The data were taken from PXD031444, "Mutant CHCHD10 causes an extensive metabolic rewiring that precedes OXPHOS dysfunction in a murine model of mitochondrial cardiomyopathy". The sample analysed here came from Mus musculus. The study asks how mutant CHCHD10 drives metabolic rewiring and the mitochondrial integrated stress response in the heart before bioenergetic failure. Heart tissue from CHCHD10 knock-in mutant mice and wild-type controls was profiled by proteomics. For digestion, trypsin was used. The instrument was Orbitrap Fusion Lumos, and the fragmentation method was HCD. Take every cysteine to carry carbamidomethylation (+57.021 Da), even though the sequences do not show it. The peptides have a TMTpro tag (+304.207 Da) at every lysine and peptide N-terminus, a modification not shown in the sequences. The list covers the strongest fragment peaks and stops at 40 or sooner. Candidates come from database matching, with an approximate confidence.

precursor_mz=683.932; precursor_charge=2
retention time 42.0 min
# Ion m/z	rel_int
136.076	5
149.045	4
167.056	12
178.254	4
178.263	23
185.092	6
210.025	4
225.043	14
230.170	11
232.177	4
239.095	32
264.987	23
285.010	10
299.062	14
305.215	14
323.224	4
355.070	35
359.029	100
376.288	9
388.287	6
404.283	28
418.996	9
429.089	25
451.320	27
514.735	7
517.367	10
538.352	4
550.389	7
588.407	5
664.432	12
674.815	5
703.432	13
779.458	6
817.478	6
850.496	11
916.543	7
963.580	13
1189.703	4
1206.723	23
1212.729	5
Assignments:
451.320: y_1+
550.389: y_2+
664.432: y_3+
779.458: y_4+
850.496: y_5+
963.580: y_6+
404.283: b_1+
517.367: b_2+
588.407: b_3+
703.432: b_4+
817.478: b_5+
916.543: b_6+
376.288: a_1+
305.215: whole tag
Candidate: VIADNVK
ID confidence: 99%
Elemental formula: C49[13C]14H109N11[15N]4O17
Monoisotopic mass: 1365.8477 Da
Backbone bonds with an ion: 6 of 6
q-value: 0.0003
Species: Mus musculus
Stretches of unproven order: none